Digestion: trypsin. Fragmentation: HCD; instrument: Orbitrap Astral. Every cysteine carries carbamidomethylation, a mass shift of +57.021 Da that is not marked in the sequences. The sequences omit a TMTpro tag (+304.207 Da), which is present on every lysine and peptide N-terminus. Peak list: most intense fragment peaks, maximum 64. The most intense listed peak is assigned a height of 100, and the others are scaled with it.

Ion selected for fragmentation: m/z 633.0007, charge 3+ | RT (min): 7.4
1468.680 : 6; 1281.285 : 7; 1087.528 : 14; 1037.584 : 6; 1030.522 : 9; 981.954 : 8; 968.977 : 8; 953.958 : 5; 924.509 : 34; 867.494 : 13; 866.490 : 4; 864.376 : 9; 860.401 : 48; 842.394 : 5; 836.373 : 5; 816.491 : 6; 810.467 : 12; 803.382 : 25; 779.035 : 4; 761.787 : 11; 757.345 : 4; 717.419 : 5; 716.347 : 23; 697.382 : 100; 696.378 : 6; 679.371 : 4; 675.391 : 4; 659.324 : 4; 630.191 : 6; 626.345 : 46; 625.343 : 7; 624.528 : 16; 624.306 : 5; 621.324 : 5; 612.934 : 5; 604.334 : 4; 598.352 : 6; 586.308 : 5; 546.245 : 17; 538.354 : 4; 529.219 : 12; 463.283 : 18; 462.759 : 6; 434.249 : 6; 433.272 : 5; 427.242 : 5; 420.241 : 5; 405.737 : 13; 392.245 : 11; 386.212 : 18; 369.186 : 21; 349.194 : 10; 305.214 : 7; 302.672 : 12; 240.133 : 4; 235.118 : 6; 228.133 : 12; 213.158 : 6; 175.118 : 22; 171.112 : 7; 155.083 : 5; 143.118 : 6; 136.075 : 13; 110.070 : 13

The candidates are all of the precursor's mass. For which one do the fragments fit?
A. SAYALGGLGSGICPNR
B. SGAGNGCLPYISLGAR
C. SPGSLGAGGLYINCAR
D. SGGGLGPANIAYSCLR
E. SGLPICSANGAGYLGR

SAYALGGLGSGICPNR, listed as A.

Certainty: near certain, 99%
Peaks accounted for: immonium Y (136.08) | LG-CO internal (143.12) | LG internal (171.11) | y1 (175.12) | LGG internal (228.13) | whole tag (305.21) | y3-NH3 (369.19) | y3 (386.21) | b1 (392.25) | b2 (463.28) | y4-NH3 (529.22) | y4 (546.25) | a3 (598.35) | b3 (626.35) | y5 (659.32) | b4-H2O (679.37) | b4 (697.38) | y6 (716.35) | y7 (803.38) | b5 (810.47) | y8-H2O (842.39) | y8 (860.40) | b6 (867.49) | b7 (924.51) | b8 (1037.58) | y11 (1087.53)